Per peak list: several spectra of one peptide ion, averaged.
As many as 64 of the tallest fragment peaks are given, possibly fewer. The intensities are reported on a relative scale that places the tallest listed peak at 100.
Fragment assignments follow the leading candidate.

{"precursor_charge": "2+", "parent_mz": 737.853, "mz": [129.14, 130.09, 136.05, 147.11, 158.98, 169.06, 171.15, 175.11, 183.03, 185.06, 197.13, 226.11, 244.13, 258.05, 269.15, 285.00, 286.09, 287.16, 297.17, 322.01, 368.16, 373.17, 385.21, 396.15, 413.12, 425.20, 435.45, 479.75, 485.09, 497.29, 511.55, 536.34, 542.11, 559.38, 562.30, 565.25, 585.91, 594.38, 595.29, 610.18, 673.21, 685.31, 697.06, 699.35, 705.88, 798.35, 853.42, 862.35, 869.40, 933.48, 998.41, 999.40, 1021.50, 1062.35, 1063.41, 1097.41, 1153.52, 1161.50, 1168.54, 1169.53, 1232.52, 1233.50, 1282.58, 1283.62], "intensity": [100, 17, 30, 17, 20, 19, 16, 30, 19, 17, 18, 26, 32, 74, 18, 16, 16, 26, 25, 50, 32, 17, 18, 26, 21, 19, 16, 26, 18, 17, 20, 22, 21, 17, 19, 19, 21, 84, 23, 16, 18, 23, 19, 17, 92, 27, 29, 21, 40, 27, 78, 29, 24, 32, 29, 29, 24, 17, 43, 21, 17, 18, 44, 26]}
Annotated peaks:
y1 +R 175.11
y2 +M[Oxidation] 322.01
y5 +VYD 699.35
y6 +Y 862.35
y7 +A 933.48
y8 +E 1062.35
y9 +V 1161.50
y10 +A 1232.52
b4 413.12
b5 +E 542.11
b10 1153.52
b2-NH3 226.11
b3-NH3 297.17
b4-NH3 396.15
b9-NH3 1021.50
b11-H2O 1282.58
a3 286.09
a4 385.21
Imm-Y 136.05
b11-H2O isotope 1283.62
Assignment: KNAVEAYVYDM[Oxidation]R
Reliability: secure
Mods: oxidation on M11
Calculated monoisotopic mass: 1473.6922 Da
Order not fixed by the main ion series: K1-N2, V8-D10

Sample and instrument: Material from Zea mays was analysed. The fragments were produced by HCD. The fragment scans are low resolution (about ±0.5 m/z).